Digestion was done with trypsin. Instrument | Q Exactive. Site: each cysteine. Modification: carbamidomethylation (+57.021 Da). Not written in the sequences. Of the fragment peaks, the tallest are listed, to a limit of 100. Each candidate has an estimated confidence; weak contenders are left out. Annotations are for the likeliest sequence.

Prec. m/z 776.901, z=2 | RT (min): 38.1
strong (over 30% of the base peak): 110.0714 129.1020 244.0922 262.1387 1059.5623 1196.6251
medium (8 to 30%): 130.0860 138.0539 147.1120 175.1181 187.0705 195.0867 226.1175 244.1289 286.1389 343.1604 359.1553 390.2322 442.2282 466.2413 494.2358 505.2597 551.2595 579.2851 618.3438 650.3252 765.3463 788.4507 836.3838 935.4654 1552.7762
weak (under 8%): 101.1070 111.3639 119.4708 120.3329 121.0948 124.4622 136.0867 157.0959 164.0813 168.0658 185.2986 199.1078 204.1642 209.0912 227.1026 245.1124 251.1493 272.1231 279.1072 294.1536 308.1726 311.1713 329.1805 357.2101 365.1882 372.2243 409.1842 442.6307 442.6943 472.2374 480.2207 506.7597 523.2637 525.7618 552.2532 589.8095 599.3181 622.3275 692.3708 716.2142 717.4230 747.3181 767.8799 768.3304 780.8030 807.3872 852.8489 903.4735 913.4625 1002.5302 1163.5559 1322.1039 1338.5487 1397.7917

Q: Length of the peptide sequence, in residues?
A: 15 amino acid residues.

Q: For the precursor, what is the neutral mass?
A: 1551.787 Da, found by subtracting 1.00728 from the m/z and multiplying the difference by 2.

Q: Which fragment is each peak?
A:
ion	m/z
immonium H	110.0714
y1-H2O	129.1020
y11	1196.6251
y10	1059.5623
y2	262.1387
b3	244.0922
a5	466.2413
y2-H2O	244.1289
b10	935.4654
y4	505.2597
b9	836.3838
y3	390.2322
b5	494.2358
b8	765.3463
y5	618.3438
y1	147.1120
y1-NH3	130.0860
int HG	195.0867
b6	551.2595
y7	788.4507
b2	187.0705
int GVDA	343.1604
int DGL	286.1389
int DKD	359.1553
b7	650.3252
y3-H2O	372.2243
b12	1163.5559
y8	903.4735
y9	1002.5302
y6	717.4230
y11-H2O^2	589.8095
int HGVD	409.1842
int GVD	272.1231
int HGV	294.1536
int IDKD	472.2374
int IDK	357.2101
immonium K	101.1070
a7	622.3275
int GV	157.0959
int GLH	308.1726
a6	523.2637
int LH	251.1493
y2-NH3	245.1124

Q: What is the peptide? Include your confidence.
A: ADGLHGVDAVIDKDK
Posterior probability: 0.99

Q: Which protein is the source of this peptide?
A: Carbamate kinase (HMPREF9195_01152, A0AA87TGI9, Treponema medium), residues 201 to 215.

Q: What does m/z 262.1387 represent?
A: The ion y2 accounts for m/z 262.1387: the last 2 residues (DK), charge 1+.